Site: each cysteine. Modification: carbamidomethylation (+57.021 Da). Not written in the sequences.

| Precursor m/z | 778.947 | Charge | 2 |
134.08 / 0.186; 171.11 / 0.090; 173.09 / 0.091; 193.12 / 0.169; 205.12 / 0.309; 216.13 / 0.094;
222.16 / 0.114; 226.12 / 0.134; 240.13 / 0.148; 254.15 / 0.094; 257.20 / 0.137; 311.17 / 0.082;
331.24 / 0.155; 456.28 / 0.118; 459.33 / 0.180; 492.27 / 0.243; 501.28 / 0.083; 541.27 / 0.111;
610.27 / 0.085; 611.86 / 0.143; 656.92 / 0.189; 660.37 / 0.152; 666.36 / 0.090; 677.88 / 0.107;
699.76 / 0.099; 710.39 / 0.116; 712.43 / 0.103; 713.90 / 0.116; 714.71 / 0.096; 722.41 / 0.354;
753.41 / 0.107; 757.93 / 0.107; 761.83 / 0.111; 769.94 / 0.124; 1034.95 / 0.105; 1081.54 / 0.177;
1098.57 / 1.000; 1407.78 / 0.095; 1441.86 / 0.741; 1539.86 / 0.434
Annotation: y(3) 331.24; y(4) 459.33; y(11)^2 656.92; y(12) 1441.86; b(8)^2 492.27; b(9) 1098.57; b(11)^2 677.88; y(12)-18^2 712.43; b(9)-17 1081.54; b(9)-17^2 541.27; b(12)-18 1407.78; parent-18^2 769.94; int VA 171.11; int KK 257.20
Best candidate: DERKQRVADKKAL
P(correct): 99%
Modifications: none
Elemental formula: C65H117N23O21
Explained intensity: 48%
Bond coverage: 6 of 12
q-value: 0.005
From protein: Large ribosomal subunit protein uL18 (rpl-5, P49405)
Precursor neutral mass: 1555.879 Da

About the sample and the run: This sample is of Caenorhabditis elegans origin. Digestion protease: chymotrypsin.